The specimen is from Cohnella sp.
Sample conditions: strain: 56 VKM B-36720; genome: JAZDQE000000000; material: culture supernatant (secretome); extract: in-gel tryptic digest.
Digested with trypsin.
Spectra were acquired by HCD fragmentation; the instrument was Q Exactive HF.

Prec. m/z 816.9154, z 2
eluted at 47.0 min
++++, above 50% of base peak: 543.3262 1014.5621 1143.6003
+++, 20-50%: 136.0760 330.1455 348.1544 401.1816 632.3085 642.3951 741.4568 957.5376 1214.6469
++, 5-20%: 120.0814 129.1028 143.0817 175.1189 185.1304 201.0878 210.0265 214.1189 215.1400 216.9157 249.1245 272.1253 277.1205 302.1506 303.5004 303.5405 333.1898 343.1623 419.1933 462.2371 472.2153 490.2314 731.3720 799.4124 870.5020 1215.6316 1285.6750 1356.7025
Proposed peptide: EFAAAEGSEVVPISAR, firm
Molecular formula: C71H113N19O25
Calculated monoisotopic mass: 1631.8155 Da
Error: +0.5 ppm
Intensity explained: 80%
Backbone bonds with an ion: 12 of 15
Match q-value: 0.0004
Observed mass: 1631.816 Da
Stretches of unproven order: E1-F2, P12-I13, S14-A15
Fragment ions: 120.08 -> immonium F, 143.08 -> internal AA, 175.12 -> y1, 201.09 -> internal AE, 214.12 -> internal AAA, 249.12 -> a2, 272.13 -> internal AAE, 277.12 -> b2, 330.15 -> b3-H2O, 333.19 -> y3, 343.16 -> internal AAAE, 348.15 -> b3, 401.18 -> b4-H2O, 419.19 -> b4, 462.24 -> a5, 472.22 -> b5-H2O, 490.23 -> b5, 543.33 -> y5, 642.40 -> y6, 741.46 -> y7, 870.50 -> y8, 957.54 -> y9, 1014.56 -> y10, 1143.60 -> y11, 1214.65 -> y12, 1285.68 -> y13, 1356.70 -> y14